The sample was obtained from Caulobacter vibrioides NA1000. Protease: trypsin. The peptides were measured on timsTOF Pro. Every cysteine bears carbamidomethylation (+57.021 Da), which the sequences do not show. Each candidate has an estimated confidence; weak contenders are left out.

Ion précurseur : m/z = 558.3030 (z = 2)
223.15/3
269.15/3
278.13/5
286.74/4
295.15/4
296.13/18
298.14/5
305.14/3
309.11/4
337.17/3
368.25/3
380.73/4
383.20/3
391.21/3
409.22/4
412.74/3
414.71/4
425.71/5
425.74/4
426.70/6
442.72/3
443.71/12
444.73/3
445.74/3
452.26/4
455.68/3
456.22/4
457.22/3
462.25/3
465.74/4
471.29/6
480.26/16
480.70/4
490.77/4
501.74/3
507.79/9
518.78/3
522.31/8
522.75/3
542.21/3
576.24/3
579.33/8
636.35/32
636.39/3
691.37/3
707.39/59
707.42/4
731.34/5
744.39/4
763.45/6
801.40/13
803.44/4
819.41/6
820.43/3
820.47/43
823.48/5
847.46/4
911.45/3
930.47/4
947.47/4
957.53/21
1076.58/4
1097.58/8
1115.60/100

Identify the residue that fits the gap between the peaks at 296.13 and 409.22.
Observed 113.09, residue mass 113.08, matched to leucine or isoleucine (L/I).

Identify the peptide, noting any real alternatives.
TGHLAGGHPIR
Estimated probability: 0.99

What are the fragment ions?
522.31 y4, 579.33 y5, 636.35 y6, 707.39 y7, 820.47 y8, 957.53 y9, 507.79 y10^2, 296.13 b3, 409.22 b4, 480.26 b5, 269.15 b6^2, 414.71 b9^2, 803.44 y8-NH3, 278.13 b3-H2O, 391.21 b4-H2O, 462.25 b5-H2O, 452.26 a5, 1115.60 p

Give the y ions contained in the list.
y4, y5, y6, y7, y8, y9 and y10.

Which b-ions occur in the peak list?
b3, b4, b5, b6 and b9.